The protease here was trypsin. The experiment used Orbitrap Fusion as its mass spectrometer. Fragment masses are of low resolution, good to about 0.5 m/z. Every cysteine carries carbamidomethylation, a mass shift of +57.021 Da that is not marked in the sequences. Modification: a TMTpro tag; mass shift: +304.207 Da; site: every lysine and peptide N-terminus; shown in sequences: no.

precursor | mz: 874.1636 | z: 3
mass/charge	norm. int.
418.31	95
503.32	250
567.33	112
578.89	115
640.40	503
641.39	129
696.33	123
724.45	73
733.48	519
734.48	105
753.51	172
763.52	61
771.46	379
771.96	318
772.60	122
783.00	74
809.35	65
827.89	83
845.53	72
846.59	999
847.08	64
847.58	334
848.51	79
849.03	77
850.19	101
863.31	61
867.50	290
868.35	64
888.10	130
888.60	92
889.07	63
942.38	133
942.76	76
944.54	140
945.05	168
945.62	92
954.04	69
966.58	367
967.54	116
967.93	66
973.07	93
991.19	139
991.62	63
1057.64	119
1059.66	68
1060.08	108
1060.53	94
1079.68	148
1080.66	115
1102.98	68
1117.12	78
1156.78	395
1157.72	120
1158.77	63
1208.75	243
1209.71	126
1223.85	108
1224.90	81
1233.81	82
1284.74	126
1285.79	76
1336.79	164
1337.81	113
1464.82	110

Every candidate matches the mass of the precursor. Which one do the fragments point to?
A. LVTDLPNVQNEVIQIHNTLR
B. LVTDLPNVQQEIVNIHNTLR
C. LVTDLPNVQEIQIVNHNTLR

Answer: B (LVTDLPNVQQEIVNIHNTLR). Tally of matched b and y ions: 16 for A, 20 for B and 16 for C.

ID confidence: almost certain
Annotated peaks: 846.59 [b(5)], 733.48 [b(4)], 640.40 [y(5)], 1156.78 [b(8)], 771.46 [b(11)²⁺], 966.58 [y(8)], 867.50 [y(7)], 503.32 [y(4)], 1208.75 [y(10)], 753.51 [y(6)], 1336.79 [y(11)], 1079.68 [y(9)], 944.54 [y(16)²⁺], 991.19 [b(15)²⁺], 888.10 [y(15)²⁺], 641.39 [y(5)+i], 1209.71 [y(10)+i], 1284.74 [b(9)], 1157.72 [b(8)+i], 1057.64 [b(7)], 967.54 [y(8)+i], 1080.66 [y(9)+i], 578.89 [b(8)²⁺], 1337.81 [y(11)+i], 1464.82 [y(12)], 1223.85 [b(19)²⁺], 1060.08 [b(16)²⁺], 734.48 [b(4)+i], 418.31 [b(1)], 827.89 [b(12)²⁺], 1117.12 [b(17)²⁺], 1285.79 [b(9)+i], 868.35 [y(7)+i]